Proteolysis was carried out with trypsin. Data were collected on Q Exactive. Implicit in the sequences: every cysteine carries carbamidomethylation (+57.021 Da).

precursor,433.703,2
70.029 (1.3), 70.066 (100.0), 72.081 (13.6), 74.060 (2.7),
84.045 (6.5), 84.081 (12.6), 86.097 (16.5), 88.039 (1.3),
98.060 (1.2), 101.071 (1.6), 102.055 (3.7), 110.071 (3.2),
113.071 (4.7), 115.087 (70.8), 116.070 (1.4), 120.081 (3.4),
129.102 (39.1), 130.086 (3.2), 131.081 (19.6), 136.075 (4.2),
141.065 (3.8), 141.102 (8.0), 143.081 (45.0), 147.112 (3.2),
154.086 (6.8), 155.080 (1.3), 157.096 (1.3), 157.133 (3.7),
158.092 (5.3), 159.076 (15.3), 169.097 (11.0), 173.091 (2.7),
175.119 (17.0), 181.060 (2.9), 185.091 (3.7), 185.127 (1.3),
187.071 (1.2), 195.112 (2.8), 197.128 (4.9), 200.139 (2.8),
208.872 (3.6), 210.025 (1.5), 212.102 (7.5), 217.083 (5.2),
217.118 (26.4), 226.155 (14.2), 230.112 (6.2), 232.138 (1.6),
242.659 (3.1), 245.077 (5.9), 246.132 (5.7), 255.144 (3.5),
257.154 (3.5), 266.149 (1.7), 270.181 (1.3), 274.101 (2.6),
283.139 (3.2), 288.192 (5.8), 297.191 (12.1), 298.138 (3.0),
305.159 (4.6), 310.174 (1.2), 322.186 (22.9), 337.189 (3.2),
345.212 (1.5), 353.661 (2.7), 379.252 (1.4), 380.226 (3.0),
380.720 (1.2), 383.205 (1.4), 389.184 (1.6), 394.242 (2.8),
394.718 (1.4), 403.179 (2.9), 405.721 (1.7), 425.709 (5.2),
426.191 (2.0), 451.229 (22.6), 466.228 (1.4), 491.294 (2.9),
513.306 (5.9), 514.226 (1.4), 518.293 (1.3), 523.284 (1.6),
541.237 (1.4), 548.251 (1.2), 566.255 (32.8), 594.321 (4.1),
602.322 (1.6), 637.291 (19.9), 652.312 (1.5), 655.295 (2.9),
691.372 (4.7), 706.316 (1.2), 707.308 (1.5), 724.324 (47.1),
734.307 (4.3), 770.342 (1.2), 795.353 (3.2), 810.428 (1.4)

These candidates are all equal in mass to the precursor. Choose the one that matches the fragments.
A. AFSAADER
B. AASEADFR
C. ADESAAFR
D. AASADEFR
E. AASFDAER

Final answer: D, AASADEFR. Totals of matched b and y ions: 2 for A, 7 for B, 4 for C, 9 for D and 6 for E.

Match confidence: 0.99
What each peak is: 84.045 -> imm E-H2O; 88.039 -> imm D; 102.055 -> imm E; 115.087 -> a2; 120.081 -> imm F; 143.081 -> b2; 158.092 -> y1-NH3; 175.119 -> y1; 212.102 -> b3-H2O; 230.112 -> b3; 274.101 -> int. SAD; 283.139 -> b4-H2O; 305.159 -> y2-NH3; 322.186 -> y2; 353.661 -> y6-H2O^2+; 451.229 -> y3; 566.255 -> y4; 637.291 -> y5; 706.316 -> y6-H2O; 724.324 -> y6; 795.353 -> y7